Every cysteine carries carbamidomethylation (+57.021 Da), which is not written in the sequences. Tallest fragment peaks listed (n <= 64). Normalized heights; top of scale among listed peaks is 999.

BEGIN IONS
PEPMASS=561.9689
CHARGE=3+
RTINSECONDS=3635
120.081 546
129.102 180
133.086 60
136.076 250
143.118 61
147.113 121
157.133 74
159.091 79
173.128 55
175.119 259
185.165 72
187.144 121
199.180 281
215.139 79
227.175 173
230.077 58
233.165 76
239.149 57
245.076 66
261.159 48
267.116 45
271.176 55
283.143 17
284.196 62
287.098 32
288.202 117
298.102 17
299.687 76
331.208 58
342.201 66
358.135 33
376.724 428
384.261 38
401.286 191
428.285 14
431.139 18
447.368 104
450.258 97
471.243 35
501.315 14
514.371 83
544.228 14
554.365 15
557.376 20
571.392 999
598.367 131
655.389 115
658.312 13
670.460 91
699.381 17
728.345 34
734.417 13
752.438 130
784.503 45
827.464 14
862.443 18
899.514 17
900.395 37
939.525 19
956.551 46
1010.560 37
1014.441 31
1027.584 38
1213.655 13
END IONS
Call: ILDEGQ[+0.9840]AGDNVGLLLR
ID confidence: 0.98
Not ruled out: -
Mods: deamidation on Q6; Formula: C72H122N20O26; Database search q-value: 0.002; Stretches of unproven order: G5-Q6, G8-D9
Peak labels: y1+ (175.12), a2+ (199.18), b2+ (227.18), internal DN (230.08), internal DE (245.08), y2-NH3+ (271.18), internal GLL (284.20), internal GDN (287.10), y2+ (288.20), b3+ (342.20), internal AGDN (358.14), y3-NH3+ (384.26), y3+ (401.29), internal DEGQ[+0.9840] (431.14), b4+ (471.24), y4+ (514.37), y5-NH3+ (554.37), y5+ (571.39), y6+ (670.46), b7+ (728.35), y7+ (784.50), b9+ (900.40), y9-NH3+ (939.53), y9+ (956.55), y10-NH3+ (1010.56), b10+ (1014.44), y10+ (1027.58), y12+ (1213.66)

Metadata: Peptides were produced with trypsin as the protease. The mass spectrometer used for acquisition was Q Exactive HF.